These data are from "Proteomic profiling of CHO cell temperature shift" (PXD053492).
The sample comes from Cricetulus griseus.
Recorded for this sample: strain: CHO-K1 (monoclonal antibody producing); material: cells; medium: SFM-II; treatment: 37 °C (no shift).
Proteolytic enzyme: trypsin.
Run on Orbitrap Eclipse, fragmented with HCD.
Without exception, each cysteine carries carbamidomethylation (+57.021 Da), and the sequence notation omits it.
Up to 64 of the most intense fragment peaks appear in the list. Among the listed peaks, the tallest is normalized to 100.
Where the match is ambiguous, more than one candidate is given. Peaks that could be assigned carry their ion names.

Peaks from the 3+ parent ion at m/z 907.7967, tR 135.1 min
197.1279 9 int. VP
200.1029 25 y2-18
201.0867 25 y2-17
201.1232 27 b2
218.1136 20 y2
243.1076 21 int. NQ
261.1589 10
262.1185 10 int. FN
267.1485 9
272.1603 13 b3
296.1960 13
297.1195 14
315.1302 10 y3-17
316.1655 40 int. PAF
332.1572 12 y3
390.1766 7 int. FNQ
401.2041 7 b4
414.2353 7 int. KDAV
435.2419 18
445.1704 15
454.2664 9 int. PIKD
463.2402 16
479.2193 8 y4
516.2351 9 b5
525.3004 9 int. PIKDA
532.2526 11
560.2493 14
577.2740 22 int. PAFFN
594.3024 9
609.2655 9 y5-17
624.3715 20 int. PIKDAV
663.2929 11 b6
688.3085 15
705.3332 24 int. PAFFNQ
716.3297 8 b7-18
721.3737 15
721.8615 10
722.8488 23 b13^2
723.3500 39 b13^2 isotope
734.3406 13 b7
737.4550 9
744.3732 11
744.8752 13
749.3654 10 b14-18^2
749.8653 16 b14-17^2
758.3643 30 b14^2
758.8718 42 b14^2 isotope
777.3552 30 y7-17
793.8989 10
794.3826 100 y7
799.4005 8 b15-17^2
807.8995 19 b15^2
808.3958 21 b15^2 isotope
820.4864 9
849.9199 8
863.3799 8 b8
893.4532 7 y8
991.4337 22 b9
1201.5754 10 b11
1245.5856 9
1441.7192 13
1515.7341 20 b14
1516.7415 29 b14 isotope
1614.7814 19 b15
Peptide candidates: {"SLAEDFAEQPIKDAVITVPAFFNQA": "99%"}
Modifications: none
Molecular formula: C125H189N29O39
Monoisotopic mass: 2720.3697 Da
Intensity explained: 77%
Backbone bonds with an ion: 17 of 24
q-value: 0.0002
Residues the ladder does not order: S1-L2, P10-I11, K12-D13, I16-T17, P19-F21, Q24-A25